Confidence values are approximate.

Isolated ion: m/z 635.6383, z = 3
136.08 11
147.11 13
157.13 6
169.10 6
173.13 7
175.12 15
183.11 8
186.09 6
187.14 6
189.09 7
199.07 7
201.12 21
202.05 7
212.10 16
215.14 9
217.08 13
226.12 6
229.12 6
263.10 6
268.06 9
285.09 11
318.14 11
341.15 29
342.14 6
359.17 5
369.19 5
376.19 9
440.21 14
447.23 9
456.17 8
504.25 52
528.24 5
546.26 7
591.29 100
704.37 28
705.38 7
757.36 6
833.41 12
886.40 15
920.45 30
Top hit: VW(+31.99)LDPNEVSEISGANSR
Chance of being right: 90%
Could also be: none in contention
Modified residues: dioxidation on W2
Theoretical neutral mass: 1903.8912 Da
Error: +1.0 ppm
Cleavages seen: 12 of 16
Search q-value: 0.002
From protein: Large ribosomal subunit protein eL19 (rpl-19, O02639)
Observed mass: 1903.893 Da
Order not shown by the fragments: V1-W2, L3-D4, P5-N6, N15-S16
Fragment annotation:
- y6, 591.29
- y5, 504.25
- y9, 920.45
- int(PNE), 341.15
- y7, 704.37
- int(IS), 201.12
- int(PN), 212.10
- y1, 175.12
- b7, 886.40
- int(LDPN), 440.21
- int(SE), 217.08
- y8, 833.41
- b2, 318.14
- y4, 447.23
- y3, 376.19
- int(IS-H2O), 183.11
- int(DPNE), 456.17
- int(SE-H2O), 199.07
- int(IS-CO), 173.13
- b4, 546.26
- int(SE-CO), 189.09
- int(LD), 229.12
- b6, 757.36
- int(AN), 186.09
- y3-NH3, 359.17
- b4-H2O, 528.24

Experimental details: Species listed for the study: Caenorhabditis elegans and Homo sapiens. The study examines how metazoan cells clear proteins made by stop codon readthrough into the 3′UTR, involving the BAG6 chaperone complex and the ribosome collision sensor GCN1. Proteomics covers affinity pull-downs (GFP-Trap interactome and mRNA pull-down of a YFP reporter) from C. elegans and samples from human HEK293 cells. The peptides result from digestion with trypsin. Spectra were recorded on Q Exactive HF using HCD fragmentation.